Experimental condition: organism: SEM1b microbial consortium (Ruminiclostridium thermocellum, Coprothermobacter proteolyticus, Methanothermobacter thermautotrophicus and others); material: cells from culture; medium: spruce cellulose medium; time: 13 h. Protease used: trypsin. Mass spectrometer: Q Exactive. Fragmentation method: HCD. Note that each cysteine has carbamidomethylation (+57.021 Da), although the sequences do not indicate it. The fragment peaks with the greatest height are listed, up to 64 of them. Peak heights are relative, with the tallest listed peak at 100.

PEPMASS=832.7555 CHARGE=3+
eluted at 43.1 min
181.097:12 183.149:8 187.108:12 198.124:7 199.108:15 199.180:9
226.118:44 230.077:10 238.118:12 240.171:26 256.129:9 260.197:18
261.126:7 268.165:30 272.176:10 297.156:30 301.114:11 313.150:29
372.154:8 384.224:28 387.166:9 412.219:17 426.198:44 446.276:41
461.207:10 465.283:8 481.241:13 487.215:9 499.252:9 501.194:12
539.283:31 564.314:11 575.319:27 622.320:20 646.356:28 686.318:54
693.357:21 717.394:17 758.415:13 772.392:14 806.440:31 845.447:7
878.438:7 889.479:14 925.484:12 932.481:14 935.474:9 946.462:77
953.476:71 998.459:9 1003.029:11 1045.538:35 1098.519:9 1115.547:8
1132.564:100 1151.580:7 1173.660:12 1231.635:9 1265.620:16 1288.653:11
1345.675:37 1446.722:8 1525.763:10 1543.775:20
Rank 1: GPIPQAELM[+15.9949]PTGGVSVDNAAEWIK
P(correct): 0.99
Mods: oxidation on M9
Precursor error: +3.2 ppm
Intensity explained: 85%
Protein: KHG/KDPG aldolase KdgA (kdgA, L7VID9)
Fragment assignments: internal-PT-H2O at 181.097 | internal-VS at 187.108 | internal-PQ-CO at 198.124 | internal-PT at 199.108 | internal-PQ at 226.118 | internal-DN at 230.077 | internal-PTG-H2O at 238.118 | a(3) at 240.171 | internal-PTG at 256.129 | y(2) at 260.197 | internal-LM[+15.9949] at 261.126 | b(3) at 268.165 | internal-PQA at 297.156 | internal-DNA at 301.114 | internal-PTGG at 313.150 | internal-DNAA at 372.154 | internal-AEW at 387.166 | internal-PTGGV at 412.219 | internal-PQAE at 426.198 | y(3) at 446.276 | internal-AELM[+15.9949] at 461.207 | internal-PTGGVS at 499.252 | internal-PQAEL at 539.283 | b(6) at 564.314 | y(4) at 575.319 | y(5) at 646.356 | internal-PQAELM[+15.9949] at 686.318 | b(7) at 693.357 | y(6) at 717.394 | y(15) 2+ at 772.392 | b(8) at 806.440 | b(9)-CH4SO at 889.479 | a(9) at 925.484 | b(9)-H2O at 935.474 | y(8) at 946.462 | b(9) at 953.476 | y(9) at 1045.538 | y(10)-NH3 at 1115.547 | y(10) at 1132.564 | b(11) at 1151.580 | y(11) at 1231.635 | b(13) at 1265.620 | y(12) at 1288.653 | y(13) at 1345.675 | y(14) at 1446.722 | y(15)-H2O at 1525.763 | y(15) at 1543.775